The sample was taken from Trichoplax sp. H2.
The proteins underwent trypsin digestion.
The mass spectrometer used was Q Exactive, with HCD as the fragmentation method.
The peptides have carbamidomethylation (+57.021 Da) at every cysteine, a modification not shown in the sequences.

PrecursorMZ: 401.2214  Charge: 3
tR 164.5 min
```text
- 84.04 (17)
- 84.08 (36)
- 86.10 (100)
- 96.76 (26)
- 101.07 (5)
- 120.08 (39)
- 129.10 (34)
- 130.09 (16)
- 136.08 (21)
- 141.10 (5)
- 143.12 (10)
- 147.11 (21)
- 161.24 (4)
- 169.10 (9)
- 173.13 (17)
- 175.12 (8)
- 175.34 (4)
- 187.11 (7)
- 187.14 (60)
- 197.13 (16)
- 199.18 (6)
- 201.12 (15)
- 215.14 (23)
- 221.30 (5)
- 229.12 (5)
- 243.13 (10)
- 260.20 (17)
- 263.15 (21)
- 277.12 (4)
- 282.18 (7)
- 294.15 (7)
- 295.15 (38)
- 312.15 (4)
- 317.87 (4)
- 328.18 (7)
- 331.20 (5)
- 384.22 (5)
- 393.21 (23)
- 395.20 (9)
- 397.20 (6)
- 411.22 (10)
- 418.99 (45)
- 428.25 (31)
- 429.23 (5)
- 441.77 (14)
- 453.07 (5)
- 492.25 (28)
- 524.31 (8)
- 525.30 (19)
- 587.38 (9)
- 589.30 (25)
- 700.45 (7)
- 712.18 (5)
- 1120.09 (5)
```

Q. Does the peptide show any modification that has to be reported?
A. Yes. Modification(s): oxidation on M10.

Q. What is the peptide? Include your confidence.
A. EIVSLAPPTM[Oxidation]K [very high]

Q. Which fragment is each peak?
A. 147.11 y1 +K; 294.15 y2 +M[Oxidation]; 395.20 y3 +T; 492.25 y4 +P; 589.30 y5 +P; 295.15 y5++; 243.13 b2 +EI; 429.23 b4 +VS; 129.10 y1-H2O; 130.09 y1-NH3; 277.12 y2-NH3; 331.20 y3-CH4SO; 428.25 y4-CH4SO; 525.30 y5-CH4SO; 263.15 y5-CH4SO++; 411.22 b4-H2O; 524.31 b5-H2O; 215.14 a2; 282.18 internal-LAP; 84.04 E-H2O immonium; 84.08 K-NH3 immonium; 86.10 L/I immonium